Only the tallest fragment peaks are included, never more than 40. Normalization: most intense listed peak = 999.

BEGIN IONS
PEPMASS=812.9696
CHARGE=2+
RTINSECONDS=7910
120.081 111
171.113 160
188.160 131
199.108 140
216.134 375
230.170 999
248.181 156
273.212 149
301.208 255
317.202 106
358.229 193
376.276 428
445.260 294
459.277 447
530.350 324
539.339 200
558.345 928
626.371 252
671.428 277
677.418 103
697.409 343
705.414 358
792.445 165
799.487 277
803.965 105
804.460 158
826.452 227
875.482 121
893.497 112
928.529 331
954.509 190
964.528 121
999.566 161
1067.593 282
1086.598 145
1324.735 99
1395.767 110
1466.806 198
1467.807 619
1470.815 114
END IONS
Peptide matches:
  [TMT6plex]-AGTVLQEASYK[TMT6plex] (0.99)
Formula: C67[13C]8H123N15[15N]2O22
Precursor error: +0.5 ppm
Bond coverage: 10 of 10
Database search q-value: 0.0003
Taxon: Homo sapiens
Precursor neutral mass: 1623.925 Da
Residues whose order the peaks leave open: none
Annotation:
230.17: tag ion
273.21: a1
301.21: b1
358.23: b2
376.28: y1
459.28: b3
530.35: a4
539.34: y2
558.35: b4
626.37: y3
671.43: b5
697.41: y4
799.49: b6
803.97: p-18^2
804.46: p-17^2
826.45: y5
928.53: b7
954.51: y6
999.57: b8
1067.59: y7
1086.60: b9
1324.74: y10

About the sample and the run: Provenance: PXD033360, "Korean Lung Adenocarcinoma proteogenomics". The material is from Homo sapiens. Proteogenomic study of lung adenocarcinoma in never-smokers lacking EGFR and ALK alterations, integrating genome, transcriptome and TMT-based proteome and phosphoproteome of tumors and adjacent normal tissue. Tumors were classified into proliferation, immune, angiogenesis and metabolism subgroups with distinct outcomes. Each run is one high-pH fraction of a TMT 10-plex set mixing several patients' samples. Recorded for this sample: material: lung tissue; clinical group: never-smoker lung adenocarcinoma without EGFR or ALK alteration; extract: tryptic peptides, high-pH reversed-phase fraction, global proteome; fraction: 23. enzyme=trypsin. Instrument used: Q Exactive. Fragmentation used: HCD.